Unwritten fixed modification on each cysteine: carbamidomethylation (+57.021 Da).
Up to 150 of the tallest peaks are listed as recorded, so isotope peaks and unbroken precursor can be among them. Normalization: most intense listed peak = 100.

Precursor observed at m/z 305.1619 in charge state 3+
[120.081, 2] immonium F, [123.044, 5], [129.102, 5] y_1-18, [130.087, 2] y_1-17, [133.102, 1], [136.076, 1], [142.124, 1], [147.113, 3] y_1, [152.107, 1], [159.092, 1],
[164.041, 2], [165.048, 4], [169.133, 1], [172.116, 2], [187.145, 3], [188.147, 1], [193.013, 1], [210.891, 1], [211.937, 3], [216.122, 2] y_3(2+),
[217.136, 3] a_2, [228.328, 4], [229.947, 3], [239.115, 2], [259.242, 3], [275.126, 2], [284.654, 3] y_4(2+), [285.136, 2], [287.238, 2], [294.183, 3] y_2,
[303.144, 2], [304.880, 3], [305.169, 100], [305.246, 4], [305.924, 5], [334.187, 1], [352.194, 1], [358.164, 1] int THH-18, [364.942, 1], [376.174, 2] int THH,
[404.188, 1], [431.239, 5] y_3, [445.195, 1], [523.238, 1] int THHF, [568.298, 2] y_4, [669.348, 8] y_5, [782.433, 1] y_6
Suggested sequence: MLTHHFK - near certain, 99%
Mods: none
Elemental formula: C42H64N12O9S
Monoisotopic mass: 912.4640 Da
Error: -0.1 ppm
Backbone bonds with an ion: 6 of 6
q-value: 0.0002
From protein: L-threonine 3-dehydrogenase (tdh, A0AAX2J7B6)
Location: 313-319
Neutral mass: 912.464 Da

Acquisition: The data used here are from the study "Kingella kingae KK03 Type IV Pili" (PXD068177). Sample species: Kingella kingae PYKK081. Sample conditions: strain: KK03; genotype: wild type; material: purified type IV pili; medium: chocolate agar. Peptides were generated by digestion with trypsin. Mass spectrometer: Orbitrap Exploris 480.